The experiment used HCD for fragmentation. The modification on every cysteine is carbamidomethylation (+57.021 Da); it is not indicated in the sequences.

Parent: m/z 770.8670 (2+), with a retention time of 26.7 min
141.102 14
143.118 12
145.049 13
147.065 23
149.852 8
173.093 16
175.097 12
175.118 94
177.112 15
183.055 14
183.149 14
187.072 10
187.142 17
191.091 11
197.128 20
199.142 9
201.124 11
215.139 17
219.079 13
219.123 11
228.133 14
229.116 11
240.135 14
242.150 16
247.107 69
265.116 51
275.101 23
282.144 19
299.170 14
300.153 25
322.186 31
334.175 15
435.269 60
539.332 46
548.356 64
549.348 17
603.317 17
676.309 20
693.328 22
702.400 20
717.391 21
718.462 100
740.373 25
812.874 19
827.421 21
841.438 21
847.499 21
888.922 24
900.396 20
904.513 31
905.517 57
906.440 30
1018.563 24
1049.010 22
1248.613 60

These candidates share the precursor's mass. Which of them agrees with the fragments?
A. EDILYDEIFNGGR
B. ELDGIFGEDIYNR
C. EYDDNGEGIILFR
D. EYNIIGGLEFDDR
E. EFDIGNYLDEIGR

Candidate C. The counts of b and y ions that match are 1 for A, 1 for B, 9 for C, 2 for D and 1 for E.

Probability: 0.99
Assigned peaks: 718.462: y6 | 175.118: y1 | 548.356: y4 | 435.269: y3 | 1248.613: y11 | 265.116: a2 | 904.513: y8 | 322.186: y2 | 300.153: internal-EGI | 1018.563: y9 | 275.101: b2-H2O | 847.499: y7 | 282.144: internal-EGI-H2O